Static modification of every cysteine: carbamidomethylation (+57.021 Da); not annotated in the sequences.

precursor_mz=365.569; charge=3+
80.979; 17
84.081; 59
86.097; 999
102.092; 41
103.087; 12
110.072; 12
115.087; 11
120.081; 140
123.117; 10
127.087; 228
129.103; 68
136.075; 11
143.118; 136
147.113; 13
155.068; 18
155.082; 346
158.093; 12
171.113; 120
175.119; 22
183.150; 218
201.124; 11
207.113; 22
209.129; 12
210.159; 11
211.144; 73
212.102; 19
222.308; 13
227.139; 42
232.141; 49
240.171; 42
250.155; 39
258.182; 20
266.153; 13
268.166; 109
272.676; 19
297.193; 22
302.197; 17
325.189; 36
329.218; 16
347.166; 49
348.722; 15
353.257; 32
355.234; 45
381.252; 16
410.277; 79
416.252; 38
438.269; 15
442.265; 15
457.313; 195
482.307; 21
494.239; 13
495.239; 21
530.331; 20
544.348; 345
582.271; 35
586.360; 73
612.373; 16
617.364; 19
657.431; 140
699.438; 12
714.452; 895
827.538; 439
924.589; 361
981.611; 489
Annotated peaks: y1 = 147.113 | y3^2 = 171.113 | y4 = 438.269 | b5 = 544.348 | b5^2 = 272.676 | b6 = 657.431 | b6^2 = 329.218 | y1-H2O = 129.103 | y2-NH3 = 227.139 | b2-H2O = 210.159 | b2-NH3 = 211.144 | Imm-K-NH3 = 84.081 | Imm-L/I = 86.097
Proposed peptide: VKKSTLPPPK
Match confidence: very likely
Calculated mass: 1093.6859 Da | Bonds covered: 4 of 9 | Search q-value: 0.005 | Measured neutral mass: 1093.685 Da | Residues the ladder does not order: V1-T5

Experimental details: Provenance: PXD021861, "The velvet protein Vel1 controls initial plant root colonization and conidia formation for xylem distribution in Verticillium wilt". The analysed material came from Verticillium dahliae JR2. The protein sample was treated with trypsin for digestion. The instrument was Q Exactive HF. Peaks come from MaxQuant's processed lists, in which most multiply charged fragments are given as 1+.